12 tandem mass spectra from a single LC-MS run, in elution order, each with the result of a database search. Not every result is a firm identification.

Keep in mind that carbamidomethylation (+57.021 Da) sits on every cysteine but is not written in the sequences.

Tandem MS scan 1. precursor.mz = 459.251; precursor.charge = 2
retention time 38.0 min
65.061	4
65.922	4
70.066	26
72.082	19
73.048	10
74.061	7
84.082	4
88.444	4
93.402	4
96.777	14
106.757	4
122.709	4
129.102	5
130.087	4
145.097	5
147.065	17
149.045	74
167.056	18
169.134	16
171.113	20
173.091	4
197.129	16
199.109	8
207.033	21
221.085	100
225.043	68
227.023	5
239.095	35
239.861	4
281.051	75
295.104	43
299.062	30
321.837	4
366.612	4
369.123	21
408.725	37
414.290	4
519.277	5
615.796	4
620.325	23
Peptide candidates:
1. TPVTVSADK (0.99)
Calculated mass: 916.4866 Da
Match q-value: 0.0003
What each peak is:
65.061	4 unassigned
65.922	4 unassigned
70.066	26 immonium P
72.082	19 immonium V
73.048	10 unassigned
74.061	7 a1
84.082	4 immonium K-NH3
88.444	4 unassigned
93.402	4 unassigned
96.777	14 unassigned
106.757	4 unassigned
122.709	4 unassigned
129.102	5 y1-H2O
130.087	4 y1-NH3
145.097	5 unassigned
147.065	17 unassigned
149.045	74 unassigned
167.056	18 unassigned
169.134	16 unassigned
171.113	20 a2
173.091	4 unassigned
197.129	16 unassigned
199.109	8 b2
207.033	21 unassigned
221.085	100 unassigned
225.043	68 unassigned
227.023	5 unassigned
239.095	35 unassigned
239.861	4 unassigned
281.051	75 unassigned
295.104	43 unassigned
299.062	30 unassigned
321.837	4 unassigned
366.612	4 unassigned
369.123	21 unassigned
408.725	37 y8²⁺
414.290	4 unassigned
519.277	5 y5
615.796	4 unassigned
620.325	23 y6

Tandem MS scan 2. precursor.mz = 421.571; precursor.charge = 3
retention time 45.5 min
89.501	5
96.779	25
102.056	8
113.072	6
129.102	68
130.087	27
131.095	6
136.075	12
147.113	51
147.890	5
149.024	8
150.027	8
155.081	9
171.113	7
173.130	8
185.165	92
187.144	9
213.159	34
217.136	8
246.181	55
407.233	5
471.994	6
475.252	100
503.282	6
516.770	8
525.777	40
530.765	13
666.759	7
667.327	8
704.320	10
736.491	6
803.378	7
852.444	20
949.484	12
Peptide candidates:
1. VLTPGKEYEVK (0.99)
Calculated mass: 1261.6918 Da
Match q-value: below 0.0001
What each peak is:
89.501	5 unassigned
96.779	25 unassigned
102.056	8 immonium E
113.072	6 unassigned
129.102	68 y1-H2O
130.087	27 y1-NH3
131.095	6 unassigned
136.075	12 immonium Y
147.113	51 y1
147.890	5 unassigned
149.024	8 unassigned
150.027	8 unassigned
155.081	9 int(PG)
171.113	7 unassigned
173.130	8 unassigned
185.165	92 a2
187.144	9 unassigned
213.159	34 b2
217.136	8 unassigned
246.181	55 y2
407.233	5 unassigned
471.994	6 unassigned
475.252	100 y8²⁺
503.282	6 unassigned
516.770	8 y9-H2O²⁺
525.777	40 y9²⁺
530.765	13 unassigned
666.759	7 unassigned
667.327	8 y5
704.320	10 int(PGKEYE)
736.491	6 unassigned
803.378	7 unassigned
852.444	20 y7
949.484	12 unassigned

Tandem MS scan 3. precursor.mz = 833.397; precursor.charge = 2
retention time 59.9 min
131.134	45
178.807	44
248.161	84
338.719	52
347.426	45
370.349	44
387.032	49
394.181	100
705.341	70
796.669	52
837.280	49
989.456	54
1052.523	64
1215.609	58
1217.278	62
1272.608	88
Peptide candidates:
1. GAGAHGYFEVTNDVTK (0.90)
Calculated mass: 1664.7794 Da
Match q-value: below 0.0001
What each peak is:
131.134	45 unassigned
178.807	44 unassigned
248.161	84 y2
338.719	52 unassigned
347.426	45 unassigned
370.349	44 unassigned
387.032	49 unassigned
394.181	100 b5
705.341	70 y12²⁺
796.669	52 unassigned
837.280	49 unassigned
989.456	54 b10
1052.523	64 y9
1215.609	58 y10
1217.278	62 unassigned
1272.608	88 y11

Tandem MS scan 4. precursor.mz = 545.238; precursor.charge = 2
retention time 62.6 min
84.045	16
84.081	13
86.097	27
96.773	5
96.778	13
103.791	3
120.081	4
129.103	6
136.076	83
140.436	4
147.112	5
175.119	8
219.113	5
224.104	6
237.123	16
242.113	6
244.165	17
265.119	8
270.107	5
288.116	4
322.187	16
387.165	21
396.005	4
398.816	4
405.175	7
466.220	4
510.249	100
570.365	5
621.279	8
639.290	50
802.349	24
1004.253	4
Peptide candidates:
1. EGTYEGMFR (0.99)
Calculated mass: 1088.4597 Da
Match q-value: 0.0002
What each peak is:
84.045	16 immonium E-H2O
84.081	13 unassigned
86.097	27 unassigned
96.773	5 unassigned
96.778	13 unassigned
103.791	3 unassigned
120.081	4 immonium F
129.103	6 unassigned
136.076	83 immonium Y
140.436	4 unassigned
147.112	5 unassigned
175.119	8 y1
219.113	5 unassigned
224.104	6 unassigned
237.123	16 int(TY-CO)
242.113	6 unassigned
244.165	17 unassigned
265.119	8 int(TY)
270.107	5 b3-H2O
288.116	4 b3
322.187	16 y2
387.165	21 unassigned
396.005	4 unassigned
398.816	4 unassigned
405.175	7 unassigned
466.220	4 unassigned
510.249	100 y4
570.365	5 unassigned
621.279	8 y5-H2O
639.290	50 y5
802.349	24 y6
1004.253	4 unassigned

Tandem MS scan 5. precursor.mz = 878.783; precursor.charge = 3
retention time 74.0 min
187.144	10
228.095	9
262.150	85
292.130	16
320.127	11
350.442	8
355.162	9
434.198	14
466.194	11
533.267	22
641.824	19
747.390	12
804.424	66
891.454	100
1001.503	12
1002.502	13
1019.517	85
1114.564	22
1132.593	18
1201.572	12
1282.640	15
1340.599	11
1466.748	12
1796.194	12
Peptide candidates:
1. SSYQPITHTVSVTTIQSGTIVGDSR (0.90)
Calculated mass: 2633.3297 Da
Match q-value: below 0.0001
What each peak is:
187.144	10 unassigned
228.095	9 unassigned
262.150	85 y2
292.130	16 int(YQ)
320.127	11 b3-H2O
350.442	8 unassigned
355.162	9 unassigned
434.198	14 y4
466.194	11 b4
533.267	22 y5
641.824	19 b12-H2O²⁺
747.390	12 y7
804.424	66 y8
891.454	100 y9
1001.503	12 y10-H2O
1002.502	13 y10-NH3
1019.517	85 y10
1114.564	22 b10
1132.593	18 y11
1201.572	12 b11
1282.640	15 b12-H2O
1340.599	11 unassigned
1466.748	12 unassigned
1796.194	12 unassigned

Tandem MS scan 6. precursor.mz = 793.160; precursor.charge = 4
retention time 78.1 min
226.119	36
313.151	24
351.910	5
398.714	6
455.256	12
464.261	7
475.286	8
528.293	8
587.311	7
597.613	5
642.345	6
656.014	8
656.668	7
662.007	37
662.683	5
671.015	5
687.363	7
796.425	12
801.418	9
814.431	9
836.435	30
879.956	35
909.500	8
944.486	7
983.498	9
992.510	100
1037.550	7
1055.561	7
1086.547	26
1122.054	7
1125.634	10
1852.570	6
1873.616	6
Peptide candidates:
1. LTVEQAATLAGMPQSPTAYNPVKNPDKAEK (0.90)
Calculated mass: 3168.6125 Da
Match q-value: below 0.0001
What each peak is:
226.119	36 int(PQ)
313.151	24 int(PQS)
351.910	5 unassigned
398.714	6 unassigned
455.256	12 unassigned
464.261	7 unassigned
475.286	8 y4
528.293	8 unassigned
587.311	7 unassigned
597.613	5 unassigned
642.345	6 b6
656.014	8 unassigned
656.668	7 unassigned
662.007	37 y18³⁺
662.683	5 unassigned
671.015	5 unassigned
687.363	7 y6
796.425	12 b8-H2O
801.418	9 y7
814.431	9 b8
836.435	30 y15²⁺
879.956	35 y16²⁺
909.500	8 b9-H2O
944.486	7 unassigned
983.498	9 y18-H2O²⁺
992.510	100 y18²⁺
1037.550	7 b11-H2O
1055.561	7 b11
1086.547	26 y20²⁺
1122.054	7 y21²⁺
1125.634	10 y10
1852.570	6 unassigned
1873.616	6 unassigned

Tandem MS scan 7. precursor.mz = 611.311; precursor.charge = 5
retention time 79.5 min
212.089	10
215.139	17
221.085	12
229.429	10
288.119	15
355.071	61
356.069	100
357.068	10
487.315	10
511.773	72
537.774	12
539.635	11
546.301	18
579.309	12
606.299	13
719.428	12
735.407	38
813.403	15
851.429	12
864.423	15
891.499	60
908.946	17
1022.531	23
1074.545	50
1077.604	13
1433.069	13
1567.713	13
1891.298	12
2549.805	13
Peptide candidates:
1. TLGETIAGHEVKDYDVIHPLDQPFTEK (0.90)
Calculated mass: 3051.5189 Da
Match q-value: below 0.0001
What each peak is:
212.089	10 unassigned
215.139	17 b2
221.085	12 unassigned
229.429	10 unassigned
288.119	15 int(GET)
355.071	61 unassigned
356.069	100 unassigned
357.068	10 unassigned
487.315	10 unassigned
511.773	72 unassigned
537.774	12 y9²⁺
539.635	11 unassigned
546.301	18 unassigned
579.309	12 unassigned
606.299	13 y10²⁺
719.428	12 unassigned
735.407	38 unassigned
813.403	15 y21³⁺
851.429	12 y14²⁺
864.423	15 y7
891.499	60 unassigned
908.946	17 y15²⁺
1022.531	23 y17²⁺
1074.545	50 y9
1077.604	13 unassigned
1433.069	13 unassigned
1567.713	13 unassigned
1891.298	12 unassigned
2549.805	13 unassigned

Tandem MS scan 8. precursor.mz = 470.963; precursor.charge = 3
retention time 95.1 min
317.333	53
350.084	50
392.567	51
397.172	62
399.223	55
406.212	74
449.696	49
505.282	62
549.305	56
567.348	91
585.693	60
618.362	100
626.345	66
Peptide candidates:
1. KLLPDLLLVMQK (0.90)
Calculated mass: 1409.8680 Da
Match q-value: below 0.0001
What each peak is:
317.333	53 unassigned
350.084	50 unassigned
392.567	51 unassigned
397.172	62 unassigned
399.223	55 unassigned
406.212	74 y3
449.696	49 unassigned
505.282	62 y4
549.305	56 unassigned
567.348	91 b5
585.693	60 unassigned
618.362	100 y5
626.345	66 unassigned

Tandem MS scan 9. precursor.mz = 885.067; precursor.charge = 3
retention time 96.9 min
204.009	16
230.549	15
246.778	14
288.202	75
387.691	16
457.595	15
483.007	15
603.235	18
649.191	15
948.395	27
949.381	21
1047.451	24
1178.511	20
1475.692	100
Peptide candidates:
1. HTSFVSCEVMPEFNDEIDIDIR (0.60)
What each peak is:
204.009	16 unassigned
230.549	15 unassigned
246.778	14 unassigned
288.202	75 y2
387.691	16 unassigned
457.595	15 unassigned
483.007	15 unassigned
603.235	18 int(PEFND)
649.191	15 unassigned
948.395	27 b8
949.381	21 unassigned
1047.451	24 b9
1178.511	20 b10
1475.692	100 y12

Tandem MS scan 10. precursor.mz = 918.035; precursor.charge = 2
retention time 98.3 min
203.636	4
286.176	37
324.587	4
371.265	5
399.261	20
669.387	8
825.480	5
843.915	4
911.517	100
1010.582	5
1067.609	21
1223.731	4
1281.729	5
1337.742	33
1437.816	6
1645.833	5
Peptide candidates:
1. TALLVGGGVGVPPLQELSK (0.90)
Calculated mass: 1834.0564 Da
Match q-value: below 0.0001
What each peak is:
203.636	4 unassigned
286.176	37 b3
324.587	4 unassigned
371.265	5 a4
399.261	20 b4
669.387	8 b8
825.480	5 b10
843.915	4 unassigned
911.517	100 y8
1010.582	5 y9
1067.609	21 y10
1223.731	4 unassigned
1281.729	5 unassigned
1337.742	33 y14
1437.816	6 unassigned
1645.833	5 unassigned

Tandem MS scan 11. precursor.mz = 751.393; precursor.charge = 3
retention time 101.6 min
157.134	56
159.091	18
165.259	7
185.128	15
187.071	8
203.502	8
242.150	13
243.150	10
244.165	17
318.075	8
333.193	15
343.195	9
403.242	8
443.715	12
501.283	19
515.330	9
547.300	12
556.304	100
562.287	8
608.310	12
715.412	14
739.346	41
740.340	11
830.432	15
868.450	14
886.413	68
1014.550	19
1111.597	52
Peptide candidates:
1. HEIDIMFLAAPPGVSSELTPK (0.90)
Calculated mass: 2251.1559 Da
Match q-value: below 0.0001
What each peak is:
157.134	56 int(LA-CO)
159.091	18 unassigned
165.259	7 unassigned
185.128	15 int(LA)
187.071	8 unassigned
203.502	8 unassigned
242.150	13 unassigned
243.150	10 unassigned
244.165	17 y2
318.075	8 unassigned
333.193	15 unassigned
343.195	9 unassigned
403.242	8 unassigned
443.715	12 b7²⁺
501.283	19 unassigned
515.330	9 unassigned
547.300	12 y11-H2O²⁺
556.304	100 y11²⁺
562.287	8 b10-H2O²⁺
608.310	12 b5
715.412	14 unassigned
739.346	41 b6
740.340	11 unassigned
830.432	15 unassigned
868.450	14 unassigned
886.413	68 b7
1014.550	19 y10
1111.597	52 y11

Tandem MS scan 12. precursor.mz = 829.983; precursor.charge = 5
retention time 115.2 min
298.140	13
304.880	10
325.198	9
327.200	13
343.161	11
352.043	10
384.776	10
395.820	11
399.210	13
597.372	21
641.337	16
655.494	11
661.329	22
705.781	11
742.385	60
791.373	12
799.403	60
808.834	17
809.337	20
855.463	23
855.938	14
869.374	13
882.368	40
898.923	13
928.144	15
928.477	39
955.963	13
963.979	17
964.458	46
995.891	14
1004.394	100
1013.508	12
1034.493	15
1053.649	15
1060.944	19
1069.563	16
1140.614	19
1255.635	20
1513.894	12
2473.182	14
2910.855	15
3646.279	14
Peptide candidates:
1. NETQIHTHMCYSNFEDIVDTINDLDADVITIEHSR (0.90)
Calculated mass: 4144.8742 Da
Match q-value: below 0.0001
What each peak is:
298.140	13 unassigned
304.880	10 unassigned
325.198	9 unassigned
327.200	13 unassigned
343.161	11 int(IND)
352.043	10 unassigned
384.776	10 unassigned
395.820	11 unassigned
399.210	13 y3
597.372	21 unassigned
641.337	16 y5
655.494	11 unassigned
661.329	22 unassigned
705.781	11 unassigned
742.385	60 y6
791.373	12 unassigned
799.403	60 unassigned
808.834	17 b13²⁺
809.337	20 b13²⁺+i
855.463	23 y7
855.938	14 y15²⁺
869.374	13 unassigned
882.368	40 b14²⁺
898.923	13 unassigned
928.144	15 unassigned
928.477	39 unassigned
955.963	13 unassigned
963.979	17 y17²⁺
964.458	46 unassigned
995.891	14 b16-NH3²⁺
1004.394	100 b16²⁺
1013.508	12 y18²⁺
1034.493	15 unassigned
1053.649	15 unassigned
1060.944	19 b17²⁺
1069.563	16 y9
1140.614	19 unassigned
1255.635	20 y11
1513.894	12 unassigned
2473.182	14 unassigned
2910.855	15 unassigned
3646.279	14 unassigned

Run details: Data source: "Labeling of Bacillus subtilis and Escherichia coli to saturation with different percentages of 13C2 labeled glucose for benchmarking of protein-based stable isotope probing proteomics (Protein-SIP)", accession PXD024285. Species in the dataset: Escherichia coli and Bacillus subtilis subsp. subtilis 6051-HGW. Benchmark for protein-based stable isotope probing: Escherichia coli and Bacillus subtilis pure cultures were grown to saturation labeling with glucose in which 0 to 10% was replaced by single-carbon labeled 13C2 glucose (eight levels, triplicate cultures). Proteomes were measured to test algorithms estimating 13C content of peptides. The sample: strain: ATCC 6051; material: cells; medium: Bacillus minimal medium with glucose; treatment: glucose-2-13C labeling; dose: 0% 13C2 glucose (natural abundance). Cleaved with trypsin. MS instrument: Q Exactive Plus | fragmentation: HCD.